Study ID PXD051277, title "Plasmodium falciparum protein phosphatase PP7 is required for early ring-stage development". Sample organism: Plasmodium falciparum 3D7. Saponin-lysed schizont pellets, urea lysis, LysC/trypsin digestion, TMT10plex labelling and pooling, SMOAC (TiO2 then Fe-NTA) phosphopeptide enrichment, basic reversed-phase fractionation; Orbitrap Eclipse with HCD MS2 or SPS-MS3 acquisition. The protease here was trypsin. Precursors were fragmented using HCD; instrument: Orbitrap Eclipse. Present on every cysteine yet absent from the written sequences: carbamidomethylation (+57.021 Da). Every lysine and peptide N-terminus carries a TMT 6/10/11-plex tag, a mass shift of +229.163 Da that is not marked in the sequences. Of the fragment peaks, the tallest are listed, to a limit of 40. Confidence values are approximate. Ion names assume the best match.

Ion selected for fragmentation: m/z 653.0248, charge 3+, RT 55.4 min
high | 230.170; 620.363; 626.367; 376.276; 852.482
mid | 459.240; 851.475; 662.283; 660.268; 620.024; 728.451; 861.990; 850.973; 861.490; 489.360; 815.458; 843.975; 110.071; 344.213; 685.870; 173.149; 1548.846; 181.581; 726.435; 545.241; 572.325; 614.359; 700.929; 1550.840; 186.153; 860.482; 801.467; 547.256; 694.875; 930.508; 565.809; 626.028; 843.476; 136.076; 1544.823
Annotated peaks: 230.17 whole tag; 344.21 b1; 376.28 y1; 459.24 b2; 489.36 y2; 572.33 b3; 620.36 p-H3PO4³⁺; 685.87 b8-H3PO4²⁺; 700.93 y8-H3PO4²⁺; 801.47 y5-H3PO4; 930.51 y6-H3PO4
Top candidate: NDLKES[Phospho]NEIK
Confidence: almost certain
Formula: C73[13C]12H145N17[15N]3O29P | Mass error: -0.6 ppm | Share of listed intensity explained: 48% | Bonds covered: 5 of 9 | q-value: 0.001 | Protein: TBC domain-containing protein, putative (PF3D7_1230000, A0A144A0A3) | Location: 827-836 | Protein's organism: Plasmodium falciparum | Order not shown by the fragments: K4-E8